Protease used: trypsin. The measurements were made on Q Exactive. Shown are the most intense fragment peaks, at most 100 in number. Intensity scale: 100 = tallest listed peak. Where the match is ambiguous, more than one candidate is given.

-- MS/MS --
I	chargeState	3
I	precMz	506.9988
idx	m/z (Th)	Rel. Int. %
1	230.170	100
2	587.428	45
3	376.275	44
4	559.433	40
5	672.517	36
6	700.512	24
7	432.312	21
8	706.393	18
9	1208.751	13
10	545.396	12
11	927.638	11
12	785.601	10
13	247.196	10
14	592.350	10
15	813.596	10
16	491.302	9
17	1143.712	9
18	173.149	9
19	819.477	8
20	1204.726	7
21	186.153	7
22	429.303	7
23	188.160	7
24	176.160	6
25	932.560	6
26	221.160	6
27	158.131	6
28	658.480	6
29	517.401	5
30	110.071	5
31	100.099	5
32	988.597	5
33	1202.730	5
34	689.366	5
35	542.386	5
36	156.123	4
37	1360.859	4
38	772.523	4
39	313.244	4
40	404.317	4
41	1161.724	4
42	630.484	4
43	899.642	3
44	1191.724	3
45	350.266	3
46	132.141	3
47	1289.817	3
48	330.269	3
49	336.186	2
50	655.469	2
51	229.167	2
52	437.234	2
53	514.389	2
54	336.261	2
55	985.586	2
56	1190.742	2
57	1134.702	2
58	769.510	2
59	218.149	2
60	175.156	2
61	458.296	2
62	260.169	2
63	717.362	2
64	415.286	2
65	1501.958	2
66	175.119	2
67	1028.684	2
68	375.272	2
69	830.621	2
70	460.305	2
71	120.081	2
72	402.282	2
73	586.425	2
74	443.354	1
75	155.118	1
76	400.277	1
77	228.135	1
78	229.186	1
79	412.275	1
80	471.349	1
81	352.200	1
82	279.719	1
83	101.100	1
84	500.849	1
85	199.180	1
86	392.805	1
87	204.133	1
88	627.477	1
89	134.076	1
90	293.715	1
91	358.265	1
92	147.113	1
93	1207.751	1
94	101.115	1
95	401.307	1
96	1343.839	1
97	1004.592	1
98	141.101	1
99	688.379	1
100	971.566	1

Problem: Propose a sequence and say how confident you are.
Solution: {"[+229.1629]-K[+229.1629]LINTDK[+229.1629]": "secure"}

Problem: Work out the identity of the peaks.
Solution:
  228.135 int. IN
  230.170 whole tag
  358.265 y1-H2O
  376.275 y1
  491.302 y2
  559.433 a1
  587.428 b1
  592.350 y3
  672.517 a2
  688.379 y4-H2O
  689.366 y4-NH3
  700.512 b2
  706.393 y4
  785.601 a3
  813.596 b3
  819.477 y5
  899.642 a4
  927.638 b4
  932.560 y6
  1028.684 b5
  1143.712 b6

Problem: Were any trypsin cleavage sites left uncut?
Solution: The count is 1, after K1.